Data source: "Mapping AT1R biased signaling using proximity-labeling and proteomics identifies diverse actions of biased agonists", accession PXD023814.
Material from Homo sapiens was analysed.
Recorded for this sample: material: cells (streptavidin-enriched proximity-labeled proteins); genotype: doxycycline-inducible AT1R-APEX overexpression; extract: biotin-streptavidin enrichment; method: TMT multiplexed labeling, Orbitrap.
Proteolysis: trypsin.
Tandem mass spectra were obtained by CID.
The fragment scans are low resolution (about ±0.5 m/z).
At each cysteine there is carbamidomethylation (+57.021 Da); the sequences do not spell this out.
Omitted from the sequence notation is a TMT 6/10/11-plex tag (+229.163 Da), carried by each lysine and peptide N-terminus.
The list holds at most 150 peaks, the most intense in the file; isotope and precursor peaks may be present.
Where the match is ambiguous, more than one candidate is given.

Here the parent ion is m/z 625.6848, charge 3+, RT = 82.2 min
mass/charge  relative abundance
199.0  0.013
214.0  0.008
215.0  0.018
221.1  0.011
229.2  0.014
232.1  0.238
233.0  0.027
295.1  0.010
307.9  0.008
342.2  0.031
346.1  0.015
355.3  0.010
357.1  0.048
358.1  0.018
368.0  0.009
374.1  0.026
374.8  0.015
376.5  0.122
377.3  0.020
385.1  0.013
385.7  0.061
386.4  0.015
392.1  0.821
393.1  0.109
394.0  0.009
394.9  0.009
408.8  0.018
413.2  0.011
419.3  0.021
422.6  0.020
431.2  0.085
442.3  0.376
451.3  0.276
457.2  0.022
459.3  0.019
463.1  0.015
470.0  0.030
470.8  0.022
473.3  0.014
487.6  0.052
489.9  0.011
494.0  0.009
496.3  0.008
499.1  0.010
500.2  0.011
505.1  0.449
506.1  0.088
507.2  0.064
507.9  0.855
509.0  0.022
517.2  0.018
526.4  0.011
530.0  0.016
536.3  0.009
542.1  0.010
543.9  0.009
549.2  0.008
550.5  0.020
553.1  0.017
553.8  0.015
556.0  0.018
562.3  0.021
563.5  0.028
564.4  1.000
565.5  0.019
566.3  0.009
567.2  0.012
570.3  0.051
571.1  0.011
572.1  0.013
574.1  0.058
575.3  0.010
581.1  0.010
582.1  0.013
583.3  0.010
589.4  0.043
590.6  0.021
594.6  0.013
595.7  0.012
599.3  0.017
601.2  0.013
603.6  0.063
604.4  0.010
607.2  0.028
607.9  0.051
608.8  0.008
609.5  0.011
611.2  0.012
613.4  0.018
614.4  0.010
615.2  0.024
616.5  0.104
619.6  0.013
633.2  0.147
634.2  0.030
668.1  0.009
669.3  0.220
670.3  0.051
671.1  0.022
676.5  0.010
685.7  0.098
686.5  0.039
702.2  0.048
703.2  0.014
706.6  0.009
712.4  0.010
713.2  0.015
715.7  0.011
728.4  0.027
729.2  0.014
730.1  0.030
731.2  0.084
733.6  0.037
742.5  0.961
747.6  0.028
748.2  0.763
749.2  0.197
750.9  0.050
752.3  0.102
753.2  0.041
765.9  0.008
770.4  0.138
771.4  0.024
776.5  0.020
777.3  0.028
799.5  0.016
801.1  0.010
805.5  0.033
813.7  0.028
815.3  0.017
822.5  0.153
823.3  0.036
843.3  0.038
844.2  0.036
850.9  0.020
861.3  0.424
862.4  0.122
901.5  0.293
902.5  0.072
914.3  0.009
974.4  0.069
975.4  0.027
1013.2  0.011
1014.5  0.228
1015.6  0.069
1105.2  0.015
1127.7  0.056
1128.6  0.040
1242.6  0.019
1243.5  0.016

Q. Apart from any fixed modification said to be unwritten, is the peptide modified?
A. None.

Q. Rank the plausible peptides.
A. NLLVTMLIDQLCGR (prob. 0.99)

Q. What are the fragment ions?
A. y2 232.1 | y3 392.1 | y4 505.1 | y5 633.2 | y6 748.2 | y7 861.3 | y7++ 431.2 | y8 974.4 | y8++ 487.6 | y10++ 603.6 | b2 457.2 | b3 570.3 | b4 669.3 | b5 770.4 | b6 901.5 | b6++ 451.3 | b7 1014.5 | b7++ 507.9 | b8 1127.7 | b8++ 564.4 | b10++ 685.7 | b11++ 742.5 | b12++ 822.5 | y3-H2O 374.1 | y5-H2O 615.2 | y6-NH3 731.2 | y7-H2O 843.3 | y3 isotope 393.1 | y4 isotope 506.1 | y5 isotope 634.2 | b4 isotope 670.3 | y6 isotope 749.2 | b5 isotope 771.4 | y7 isotope 862.4 | b6 isotope 902.5 | y8 isotope 975.4 | b7 isotope 1015.6 | b8 isotope 1128.6

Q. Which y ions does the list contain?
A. y2, y3, y4, y5, y6, y7, y8 and y10.

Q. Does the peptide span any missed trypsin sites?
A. Missed sites: 0.

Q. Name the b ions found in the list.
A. b2, b3, b4, b5, b6, b7, b8, b10, b11 and b12.

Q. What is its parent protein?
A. Acetyl-CoA carboxylase 1 (ACACA, Q13085), residues 1038 to 1051.